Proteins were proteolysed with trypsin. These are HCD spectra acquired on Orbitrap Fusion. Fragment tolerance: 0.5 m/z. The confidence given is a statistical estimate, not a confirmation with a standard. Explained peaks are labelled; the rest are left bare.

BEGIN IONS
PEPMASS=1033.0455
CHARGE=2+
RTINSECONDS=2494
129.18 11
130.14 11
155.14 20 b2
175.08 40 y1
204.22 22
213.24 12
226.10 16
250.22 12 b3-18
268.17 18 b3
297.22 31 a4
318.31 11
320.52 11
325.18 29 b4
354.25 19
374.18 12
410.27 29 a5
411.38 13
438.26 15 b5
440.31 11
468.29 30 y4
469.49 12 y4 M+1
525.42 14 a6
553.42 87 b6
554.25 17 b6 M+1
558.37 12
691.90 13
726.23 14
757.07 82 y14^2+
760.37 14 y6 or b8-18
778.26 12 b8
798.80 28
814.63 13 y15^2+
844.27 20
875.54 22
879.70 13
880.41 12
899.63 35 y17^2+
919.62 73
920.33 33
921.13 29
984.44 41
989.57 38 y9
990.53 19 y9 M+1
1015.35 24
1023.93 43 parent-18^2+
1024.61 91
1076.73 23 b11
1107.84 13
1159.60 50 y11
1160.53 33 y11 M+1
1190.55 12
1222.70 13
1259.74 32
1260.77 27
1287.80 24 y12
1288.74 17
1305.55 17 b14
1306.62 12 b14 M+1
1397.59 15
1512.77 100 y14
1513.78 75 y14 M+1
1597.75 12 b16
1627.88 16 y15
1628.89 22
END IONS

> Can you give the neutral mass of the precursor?
Take the m/z, subtract 1.00728, multiply what remains by 2, and you get 2064.076 Da.

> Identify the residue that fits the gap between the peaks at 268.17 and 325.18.
Subtraction gives 57.01, which matches the residue mass of glycine (G) (57.02).

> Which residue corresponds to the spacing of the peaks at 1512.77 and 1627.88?
The two peaks differ by 115.11; this matches aspartate (D), residue mass 115.03.

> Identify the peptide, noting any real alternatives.
GPLGIDPQKGIGTAYEGHVR
Estimated confidence: 0.99